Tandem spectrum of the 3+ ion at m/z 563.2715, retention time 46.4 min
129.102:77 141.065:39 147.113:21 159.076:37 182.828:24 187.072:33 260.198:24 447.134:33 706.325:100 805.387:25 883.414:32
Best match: GEEAKEPAAVTDDDIK (prob. 90%)
PTMs: none | Calculated mass: 1686.7948 Da | Bonds covered: 5 of 15 | Protein's organism: Chlamydomonas reinhardtii | Stretches of unproven order: G1-E2, E3-A9, T11-D14
Peak annotations:
y1-H2O+ 129.102
y1+ 147.113
a2+ 159.076
b2+ 187.072
y2+ 260.198
internal TDDD 447.134
y6+ 706.325
y7+ 805.387
b9+ 883.414

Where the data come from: Species: Chlamydomonas reinhardtii. Conditions of this sample: material: soluble secretome of mating gametes; extract: SDS-PAGE gel slice, tryptic digest. enzyme=trypsin. The instrument used was Orbitrap Fusion.